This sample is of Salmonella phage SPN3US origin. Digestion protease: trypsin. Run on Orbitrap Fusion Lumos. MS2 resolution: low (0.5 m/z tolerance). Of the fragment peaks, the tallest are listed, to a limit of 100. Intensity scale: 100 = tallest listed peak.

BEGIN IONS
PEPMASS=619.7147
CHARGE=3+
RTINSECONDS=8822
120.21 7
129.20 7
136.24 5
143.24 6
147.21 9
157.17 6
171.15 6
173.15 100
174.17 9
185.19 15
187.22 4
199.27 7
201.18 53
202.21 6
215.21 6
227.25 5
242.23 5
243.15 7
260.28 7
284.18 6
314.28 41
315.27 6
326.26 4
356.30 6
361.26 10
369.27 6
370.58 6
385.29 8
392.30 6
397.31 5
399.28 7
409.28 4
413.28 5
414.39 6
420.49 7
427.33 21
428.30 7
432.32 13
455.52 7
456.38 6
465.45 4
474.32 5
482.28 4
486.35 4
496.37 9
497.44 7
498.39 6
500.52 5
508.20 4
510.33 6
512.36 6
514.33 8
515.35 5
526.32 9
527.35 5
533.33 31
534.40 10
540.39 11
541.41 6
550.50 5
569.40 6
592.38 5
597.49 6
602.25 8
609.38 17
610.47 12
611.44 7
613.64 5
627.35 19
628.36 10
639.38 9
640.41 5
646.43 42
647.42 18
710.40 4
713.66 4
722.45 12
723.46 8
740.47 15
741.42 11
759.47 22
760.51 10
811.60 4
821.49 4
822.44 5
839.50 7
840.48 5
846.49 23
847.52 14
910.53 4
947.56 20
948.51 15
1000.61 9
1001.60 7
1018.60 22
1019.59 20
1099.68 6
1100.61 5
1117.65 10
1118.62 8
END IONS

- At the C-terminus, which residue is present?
  Residue: lysine (K).

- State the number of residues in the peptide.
  It contains 18 residues.

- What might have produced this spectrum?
  TVLAELLVATSLLTATLK, probability 0.99

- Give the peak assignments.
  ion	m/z
y1	147.21
a2	173.15
b2	201.18
y2-H2O	242.23
y2-NH3	243.15
y2	260.28
b3	314.28
y3	361.26
b4	385.29
y4	432.32
y9²⁺	474.32
b5-H2O	496.37
b5	514.33
y5	533.33
y5 13C	534.40
b6-H2O	609.38
b6	627.35
b6 13C	628.36
y6	646.43
y6 13C	647.42
b7-H2O	722.45
b7	740.47
y7	759.47
y7 13C	760.51
b8-H2O	821.49
b8	839.50
b8 13C	840.48
y8	846.49
y8 13C	847.52
b9	910.53
y9	947.56
y9 13C	948.51
y10-H2O	1000.61
y10	1018.60
y11	1117.65
y11 13C	1118.62